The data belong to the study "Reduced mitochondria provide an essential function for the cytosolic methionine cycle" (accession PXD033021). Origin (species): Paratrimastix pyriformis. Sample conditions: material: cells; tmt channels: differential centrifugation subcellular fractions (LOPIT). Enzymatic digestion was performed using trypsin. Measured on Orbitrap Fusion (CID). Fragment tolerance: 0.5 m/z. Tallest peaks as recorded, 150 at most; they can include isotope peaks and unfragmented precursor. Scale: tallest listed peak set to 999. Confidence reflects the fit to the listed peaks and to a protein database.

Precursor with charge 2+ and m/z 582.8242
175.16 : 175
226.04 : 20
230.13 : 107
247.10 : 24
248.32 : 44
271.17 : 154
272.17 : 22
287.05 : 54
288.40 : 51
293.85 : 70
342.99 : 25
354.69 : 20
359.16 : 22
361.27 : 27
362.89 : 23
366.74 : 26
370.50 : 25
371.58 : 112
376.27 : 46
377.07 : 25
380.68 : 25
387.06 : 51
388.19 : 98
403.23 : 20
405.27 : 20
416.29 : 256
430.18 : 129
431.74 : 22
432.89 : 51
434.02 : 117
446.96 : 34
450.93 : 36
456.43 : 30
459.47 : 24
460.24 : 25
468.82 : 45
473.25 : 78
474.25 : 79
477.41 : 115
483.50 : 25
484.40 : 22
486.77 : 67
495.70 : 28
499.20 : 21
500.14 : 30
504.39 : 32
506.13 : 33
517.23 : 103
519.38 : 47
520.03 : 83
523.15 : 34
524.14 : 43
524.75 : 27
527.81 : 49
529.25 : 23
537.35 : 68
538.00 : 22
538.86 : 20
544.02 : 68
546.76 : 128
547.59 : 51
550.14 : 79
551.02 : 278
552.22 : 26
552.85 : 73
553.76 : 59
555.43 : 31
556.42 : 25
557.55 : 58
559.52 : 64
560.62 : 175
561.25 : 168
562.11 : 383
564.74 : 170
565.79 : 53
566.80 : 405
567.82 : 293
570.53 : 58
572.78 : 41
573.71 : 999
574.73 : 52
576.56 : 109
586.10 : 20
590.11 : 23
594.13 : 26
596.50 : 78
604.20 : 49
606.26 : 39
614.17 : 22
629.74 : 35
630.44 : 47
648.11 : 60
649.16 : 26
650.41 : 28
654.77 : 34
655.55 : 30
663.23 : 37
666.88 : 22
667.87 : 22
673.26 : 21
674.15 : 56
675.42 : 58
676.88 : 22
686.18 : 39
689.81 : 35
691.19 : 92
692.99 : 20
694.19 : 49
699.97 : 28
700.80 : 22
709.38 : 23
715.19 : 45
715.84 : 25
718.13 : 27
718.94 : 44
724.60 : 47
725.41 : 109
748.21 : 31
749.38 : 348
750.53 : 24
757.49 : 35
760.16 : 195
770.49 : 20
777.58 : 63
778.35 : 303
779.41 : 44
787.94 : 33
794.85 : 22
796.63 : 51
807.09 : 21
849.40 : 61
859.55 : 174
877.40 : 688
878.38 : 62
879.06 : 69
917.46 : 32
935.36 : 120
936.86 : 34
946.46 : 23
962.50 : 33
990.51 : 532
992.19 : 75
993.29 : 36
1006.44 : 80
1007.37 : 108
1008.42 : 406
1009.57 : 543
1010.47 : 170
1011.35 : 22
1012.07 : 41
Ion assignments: 175.16 (y1); 474.25 (y4); 561.25 (y5); 749.38 (y7); 416.29 (b2); 517.23 (b3); 604.20 (b4); 691.19 (b5); 778.35 (b6); 877.40 (b7); 990.51 (b8); 271.17 (y2-NH3); 499.20 (b3-H2O); 388.19 (a2); 573.71 (precursor-H2O^2); 750.53 (y7 isotope); 779.41 (b6 isotope)
Matches:
- (tmt)-GETSSSVLR [near certain, 99%]
Modified residues: a TMT 6/10/11-plex tag on the N-terminus
Chemical formula: C45[13C]4H86N13[15N]O18
Matched intensity: 32%
Bond coverage: 7 of 8
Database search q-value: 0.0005
Precursor neutral mass: 1163.634 Da
Order not shown by the fragments: G1-E2